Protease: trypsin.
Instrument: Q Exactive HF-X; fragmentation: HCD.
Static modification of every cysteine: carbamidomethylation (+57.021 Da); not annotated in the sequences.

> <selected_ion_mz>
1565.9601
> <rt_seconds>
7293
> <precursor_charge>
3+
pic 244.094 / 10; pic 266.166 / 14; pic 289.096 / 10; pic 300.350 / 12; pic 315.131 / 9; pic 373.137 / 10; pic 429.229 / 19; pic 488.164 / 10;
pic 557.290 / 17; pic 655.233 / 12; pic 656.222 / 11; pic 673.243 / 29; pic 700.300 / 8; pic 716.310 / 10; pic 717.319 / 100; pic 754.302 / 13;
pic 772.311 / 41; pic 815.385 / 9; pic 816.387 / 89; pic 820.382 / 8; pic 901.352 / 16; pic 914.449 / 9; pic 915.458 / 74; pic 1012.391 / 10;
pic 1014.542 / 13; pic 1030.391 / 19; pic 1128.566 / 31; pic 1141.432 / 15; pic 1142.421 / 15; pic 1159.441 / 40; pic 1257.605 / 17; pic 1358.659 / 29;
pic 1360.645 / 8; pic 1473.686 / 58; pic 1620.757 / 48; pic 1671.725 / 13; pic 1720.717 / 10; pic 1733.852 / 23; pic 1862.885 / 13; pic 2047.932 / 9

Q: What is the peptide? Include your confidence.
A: {"DGAEDGQVEEEPLNS(ph)EDDVS(ph)DEEGQELFDTENVVVCQYDK(+4)": "very high"}

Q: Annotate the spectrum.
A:
m/z 717.319: y5
m/z 816.387: y6
m/z 915.458: y7
m/z 1473.686: y12
m/z 1620.757: y13
m/z 772.311: b8
m/z 1159.441: b11
m/z 1128.566: y9
m/z 673.243: b7
m/z 1358.659: y11
m/z 1733.852: y14
m/z 429.229: y3
m/z 1030.391: b10
m/z 557.290: y4
m/z 1257.605: y10
m/z 901.352: b9
m/z 1142.421: b11-NH3
m/z 1141.432: b11-H2O
m/z 266.166: y2
m/z 1862.885: y15
m/z 754.302: b8-H2O
m/z 655.233: b7-H2O
m/z 656.222: b7-NH3
m/z 289.096: int CQ
m/z 373.137: b4
m/z 244.094: b3
m/z 488.164: b5
m/z 1012.391: b10-H2O
m/z 315.131: int EGQ
m/z 700.300: y5-NH3

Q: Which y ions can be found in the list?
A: y2, y3, y4, y5, y6, y7, y9, y10, y11, y12, y13, y14 and y15.

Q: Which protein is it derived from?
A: Transcription initiation factor IIA subunit 1 (GTF2A1, P52655), residues 302 to 341.

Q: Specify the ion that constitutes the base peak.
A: That's y5 at m/z 717.319, in other words the last 5 residues (CQYDK), charge 1+.

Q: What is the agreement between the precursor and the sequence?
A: The deviation from the calculated m/z of 1565.9524 is +4.9 ppm.